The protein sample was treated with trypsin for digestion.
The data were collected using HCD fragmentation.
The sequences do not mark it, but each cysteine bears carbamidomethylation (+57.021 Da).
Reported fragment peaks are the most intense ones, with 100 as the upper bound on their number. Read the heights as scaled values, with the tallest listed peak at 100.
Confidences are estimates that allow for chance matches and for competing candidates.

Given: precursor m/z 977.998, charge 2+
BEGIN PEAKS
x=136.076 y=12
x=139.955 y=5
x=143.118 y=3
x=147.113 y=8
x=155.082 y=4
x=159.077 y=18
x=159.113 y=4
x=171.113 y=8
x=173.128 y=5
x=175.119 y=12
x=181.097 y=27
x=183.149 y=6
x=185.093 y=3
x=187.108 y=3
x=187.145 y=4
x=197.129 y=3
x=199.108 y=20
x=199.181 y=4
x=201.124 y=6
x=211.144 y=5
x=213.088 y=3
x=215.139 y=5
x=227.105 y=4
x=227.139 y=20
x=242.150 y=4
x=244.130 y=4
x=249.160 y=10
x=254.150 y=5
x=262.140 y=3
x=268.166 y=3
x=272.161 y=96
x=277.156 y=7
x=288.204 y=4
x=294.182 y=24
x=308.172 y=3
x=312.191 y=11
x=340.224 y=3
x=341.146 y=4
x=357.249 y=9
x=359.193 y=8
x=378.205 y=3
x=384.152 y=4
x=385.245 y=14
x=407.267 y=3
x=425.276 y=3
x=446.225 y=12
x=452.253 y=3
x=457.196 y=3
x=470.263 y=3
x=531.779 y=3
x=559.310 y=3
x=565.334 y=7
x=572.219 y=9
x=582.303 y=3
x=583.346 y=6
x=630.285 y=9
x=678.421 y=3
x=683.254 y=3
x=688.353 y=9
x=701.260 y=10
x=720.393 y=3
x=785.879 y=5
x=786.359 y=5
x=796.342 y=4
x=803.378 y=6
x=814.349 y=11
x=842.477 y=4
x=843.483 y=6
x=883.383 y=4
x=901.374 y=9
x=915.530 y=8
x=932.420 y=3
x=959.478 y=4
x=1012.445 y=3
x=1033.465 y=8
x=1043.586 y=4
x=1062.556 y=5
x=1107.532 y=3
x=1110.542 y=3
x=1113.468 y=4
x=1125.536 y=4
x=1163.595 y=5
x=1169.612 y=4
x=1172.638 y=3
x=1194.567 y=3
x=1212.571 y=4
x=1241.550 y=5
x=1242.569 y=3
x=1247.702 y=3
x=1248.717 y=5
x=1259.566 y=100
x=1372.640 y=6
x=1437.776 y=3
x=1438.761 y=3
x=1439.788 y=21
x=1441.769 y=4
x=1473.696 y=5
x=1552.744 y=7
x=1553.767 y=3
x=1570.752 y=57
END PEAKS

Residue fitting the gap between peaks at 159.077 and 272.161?
The separation is 113.084, consistent with leucine or isoleucine (L/I) at residue mass 113.084.

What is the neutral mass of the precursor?
The neutral mass is 1953.981 Da, from (m/z − 1.00728) × 2.

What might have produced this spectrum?
SALLPTIPETEDEISPDK
Estimated confidence: 0.99

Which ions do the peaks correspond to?
* 147.113 = y1+
* 262.140 = y2+
* 359.193 = y3+
* 446.225 = y4+
* 559.310 = y5+
* 688.353 = y6+
* 803.378 = y7+
* 932.420 = y8+
* 1033.465 = y9+
* 1259.566 = y11+
* 630.285 = y11++
* 1372.640 = y12+
* 1473.696 = y13+
* 1570.752 = y14+
* 785.879 = y14++
* 159.077 = b2+
* 272.161 = b3+
* 385.245 = b4+
* 583.346 = b6+
* 244.130 = y2-H2O+
* 786.359 = y7-NH3+
* 1241.550 = y11-H2O+
* 1552.744 = y14-H2O+
* 254.150 = b3-H2O+
* 565.334 = b6-H2O+
* 678.421 = b7-H2O+
* 357.249 = a4+
* 171.113 = internal PT-CO
* 173.128 = internal IS-CO
* 181.097 = internal PT-H2O
* 183.149 = internal LP-CO
* 185.093 = internal SP
* 187.145 = internal TI-CO
* 197.129 = internal TI-H2O
* 199.108 = internal PT
* 201.124 = internal IS
* 211.144 = internal LP
* 213.088 = internal PD
* 215.139 = internal TI
* 227.105 = internal PE
* 294.182 = internal LPT-H2O
* 312.191 = internal LPT
* 425.276 = internal LLPT
* 457.196 = internal PETE
* 572.219 = internal PETED
* 701.260 = internal PETEDE

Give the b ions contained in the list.
b2, b3, b4 and b6.

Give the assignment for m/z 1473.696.
m/z 1473.696 = y13+; the last 13 residues (TIPETEDEISPDK), charge 1+.